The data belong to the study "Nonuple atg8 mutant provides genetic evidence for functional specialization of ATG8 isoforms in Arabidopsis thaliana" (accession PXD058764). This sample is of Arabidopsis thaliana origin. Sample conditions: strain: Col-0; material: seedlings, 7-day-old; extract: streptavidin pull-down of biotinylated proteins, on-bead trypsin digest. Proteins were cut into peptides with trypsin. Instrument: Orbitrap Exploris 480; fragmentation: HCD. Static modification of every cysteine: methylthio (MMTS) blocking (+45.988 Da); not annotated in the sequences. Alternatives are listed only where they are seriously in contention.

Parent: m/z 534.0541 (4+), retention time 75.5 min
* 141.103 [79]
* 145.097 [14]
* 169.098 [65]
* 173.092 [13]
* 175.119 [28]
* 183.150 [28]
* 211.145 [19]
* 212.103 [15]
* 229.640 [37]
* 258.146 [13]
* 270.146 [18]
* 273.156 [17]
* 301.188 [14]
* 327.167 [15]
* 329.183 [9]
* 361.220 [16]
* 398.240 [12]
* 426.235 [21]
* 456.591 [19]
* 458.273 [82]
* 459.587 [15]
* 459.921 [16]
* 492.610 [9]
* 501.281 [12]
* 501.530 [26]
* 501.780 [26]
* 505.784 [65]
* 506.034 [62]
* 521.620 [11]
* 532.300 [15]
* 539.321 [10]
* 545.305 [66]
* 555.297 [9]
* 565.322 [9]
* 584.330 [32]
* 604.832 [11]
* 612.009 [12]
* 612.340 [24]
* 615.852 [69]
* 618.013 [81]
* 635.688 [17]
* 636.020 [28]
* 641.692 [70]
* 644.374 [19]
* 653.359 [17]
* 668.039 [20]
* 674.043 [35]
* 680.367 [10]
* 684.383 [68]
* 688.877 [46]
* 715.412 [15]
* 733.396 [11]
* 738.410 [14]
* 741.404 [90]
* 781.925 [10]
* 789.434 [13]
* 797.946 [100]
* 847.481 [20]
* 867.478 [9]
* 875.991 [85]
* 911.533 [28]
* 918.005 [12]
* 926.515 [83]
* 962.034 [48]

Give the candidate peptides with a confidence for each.
LPATGVLNHYRPVAVSPSVR, secure

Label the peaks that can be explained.
141.103  PA-CO internal
145.097  AT-CO internal
169.098  PA internal
173.092  AT internal
175.119  y1
183.150  a2
211.145  b2
229.640  y4^2+
258.146  TGV internal
270.146  PAT internal
273.156  y5^2+
327.167  PATG internal
329.183  ATGV internal
361.220  y3
426.235  PATGV internal
456.591  y12^3+
458.273  y4
505.784  y19^4+
506.034  y19^4+ iso1
532.300  y14^3+
539.321  b6
545.305  y5
565.322  y15^3+
584.330  y16^3+
615.852  y11^2+
618.013  y17^3+
641.692  y18^3+
644.374  y6
674.043  y19^3+
684.383  y12^2+
715.412  y7
741.404  y13^2+
789.434  y14-NH3^2+
797.946  y14^2+
847.481  y15^2+
867.478  y16-NH3^2+
875.991  y16^2+
911.533  y9
918.005  y17-NH3^2+
926.515  y17^2+
962.034  y18^2+